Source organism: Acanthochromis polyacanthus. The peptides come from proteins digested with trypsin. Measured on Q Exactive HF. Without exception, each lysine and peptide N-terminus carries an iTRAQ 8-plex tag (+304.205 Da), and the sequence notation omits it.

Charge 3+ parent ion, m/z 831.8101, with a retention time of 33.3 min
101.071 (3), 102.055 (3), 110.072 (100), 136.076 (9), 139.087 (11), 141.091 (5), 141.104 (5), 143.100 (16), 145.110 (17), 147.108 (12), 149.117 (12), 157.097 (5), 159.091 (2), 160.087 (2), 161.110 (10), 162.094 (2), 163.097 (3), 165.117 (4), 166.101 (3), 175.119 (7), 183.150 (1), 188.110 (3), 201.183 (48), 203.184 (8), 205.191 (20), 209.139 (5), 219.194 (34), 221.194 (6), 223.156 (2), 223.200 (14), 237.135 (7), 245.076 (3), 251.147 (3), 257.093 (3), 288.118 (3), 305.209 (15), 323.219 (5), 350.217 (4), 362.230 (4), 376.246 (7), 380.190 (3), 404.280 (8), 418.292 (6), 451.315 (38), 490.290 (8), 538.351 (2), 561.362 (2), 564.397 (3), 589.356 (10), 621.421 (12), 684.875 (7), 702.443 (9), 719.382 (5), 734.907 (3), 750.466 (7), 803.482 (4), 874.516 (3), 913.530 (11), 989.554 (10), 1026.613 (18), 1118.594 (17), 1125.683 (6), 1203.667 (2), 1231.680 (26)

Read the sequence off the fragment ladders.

The neutral mass of the precursor (m/z 831.8101, 3+) is 2492.408 Da.

y ions: C-terminus first, starting mass water plus a proton (19.018):
y1 451.315: +432.297 = K(+304.21)
y2 564.397: +113.082 = L/I
y3 621.421: +57.024 = G
y4 750.466: +129.045 = E
y5 913.530: +163.064 = Y
y6 1026.613: +113.083 = L/I
y7 1125.683: +99.070 = V
Subtracting the last y ion from MH+: 1367.73 = residues not identified by this step

b ions: N-terminus first, starting mass one proton (1.007):
b1 362.230: +361.223 = G with the terminal +304.21
b2 490.290: +128.060 = Q
b3 589.356: +99.066 = V
b4 702.443: +113.087 = L/I
b5 803.482: +101.039 = T
b6 874.516: +71.034 = A
b7 989.554: +115.038 = D
b8 1118.594: +129.040 = E
b9 1231.680: +113.086 = L/I

Joining the ladders at b 1231.680 and y 1125.683: 137.06 = H

GQVLTADELHVLYEGIK, calculated mass 2492.410 Da, is the peptide that was matched. The masses do not tell L from I, so that choice is not read from the ladders.

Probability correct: 99%
Fragment annotation: 451.315 is y1, 564.397 is y2, 621.421 is y3, 750.466 is y4, 913.530 is y5, 1026.613 is y6, 1125.683 is y7, 362.230 is b1, 490.290 is b2, 589.356 is b3, 702.443 is b4, 803.482 is b5, 874.516 is b6, 989.554 is b7, 1118.594 is b8, 1231.680 is b9, 684.875 is b10²⁺, 561.362 is a3, 209.139 is internal-HV-CO, 223.156 is internal-LH-CO, 237.135 is internal-HV, 245.076 is internal-DE, 251.147 is internal-LH, 288.118 is internal-TAD, 350.217 is internal-LHV, 380.190 is internal-ELH, 101.071 is imm. Q, 102.055 is imm. E, 110.072 is imm. H, 136.076 is imm. Y, 305.209 is intact tag